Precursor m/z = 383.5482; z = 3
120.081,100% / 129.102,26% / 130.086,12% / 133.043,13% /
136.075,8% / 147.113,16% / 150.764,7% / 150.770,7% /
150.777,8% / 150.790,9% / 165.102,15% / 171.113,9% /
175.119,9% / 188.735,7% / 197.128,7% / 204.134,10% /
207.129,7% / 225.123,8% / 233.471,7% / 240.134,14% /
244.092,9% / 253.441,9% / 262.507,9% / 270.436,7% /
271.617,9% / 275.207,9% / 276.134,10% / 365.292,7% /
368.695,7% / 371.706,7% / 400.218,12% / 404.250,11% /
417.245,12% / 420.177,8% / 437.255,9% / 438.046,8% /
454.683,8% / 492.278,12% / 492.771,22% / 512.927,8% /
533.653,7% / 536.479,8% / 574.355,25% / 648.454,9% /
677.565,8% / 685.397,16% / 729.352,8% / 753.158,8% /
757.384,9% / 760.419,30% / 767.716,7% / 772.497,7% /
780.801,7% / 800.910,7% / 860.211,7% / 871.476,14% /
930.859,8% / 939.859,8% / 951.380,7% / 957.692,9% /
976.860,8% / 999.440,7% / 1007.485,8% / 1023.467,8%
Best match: FQLGEGLEKK
ID confidence: almost certain
Also possible: none found
Modified residues: none
Precursor error: -0.8 ppm
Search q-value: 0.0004
Neutral mass: 1147.623 Da
Marked peaks: 120.08: imm F; 129.10: y(1)-H2O; 130.09: y(1)-NH3; 147.11: y(1); 244.09: int(GEG); 275.21: y(2); 276.13: b(2); 371.71: y(7)-H2O++; 404.25: y(3); 437.26: y(8)++; 492.28: y(9)-H2O++; 574.36: y(5); 760.42: y(7)

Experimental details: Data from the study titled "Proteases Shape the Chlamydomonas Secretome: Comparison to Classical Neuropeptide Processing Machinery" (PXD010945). The sample is from Chlamydomonas reinhardtii. Experimental condition: material: soluble secretome of mating gametes; extract: SDS-PAGE gel slice, tryptic digest. The proteins underwent trypsin digestion. The mass spectrometer was Orbitrap Fusion.